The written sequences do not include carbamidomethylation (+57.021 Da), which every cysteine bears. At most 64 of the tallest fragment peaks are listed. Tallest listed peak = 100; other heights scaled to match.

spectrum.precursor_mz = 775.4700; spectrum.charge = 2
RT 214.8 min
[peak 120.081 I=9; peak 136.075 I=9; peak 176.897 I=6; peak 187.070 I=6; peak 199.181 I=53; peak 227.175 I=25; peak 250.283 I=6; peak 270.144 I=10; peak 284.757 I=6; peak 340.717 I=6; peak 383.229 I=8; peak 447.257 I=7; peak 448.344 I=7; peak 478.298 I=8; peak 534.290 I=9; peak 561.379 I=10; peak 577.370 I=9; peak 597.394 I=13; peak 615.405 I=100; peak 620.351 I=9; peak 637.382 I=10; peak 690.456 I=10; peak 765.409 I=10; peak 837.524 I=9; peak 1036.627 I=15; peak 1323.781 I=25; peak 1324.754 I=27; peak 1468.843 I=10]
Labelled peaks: 199.181 a2; 1323.781 y12; 227.175 b2; 1036.627 y9; 690.456 y6; 577.370 y5; 837.524 y7; 120.081 immonium F; 478.298 y4; 383.229 b4-H2O
Putative peptide: LISSLAQFLVAFIK
P(correct): 90%
Mods: none; Molecular formula: C76H124N16O18; Monoisotopic mass: 1548.9280 Da; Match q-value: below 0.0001; From protein: Importin N-terminal domain-containing protein (xpo-1, Q23089); Protein's organism: Caenorhabditis elegans; Observed mass: 1548.925 Da

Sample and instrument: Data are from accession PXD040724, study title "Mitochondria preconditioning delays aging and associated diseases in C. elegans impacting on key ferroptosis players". The sample derives from Caenorhabditis elegans. Sample details: material: whole worms; extract: tryptic digest of worm lysate. The proteins had been digested by trypsin. Acquired on Q Exactive.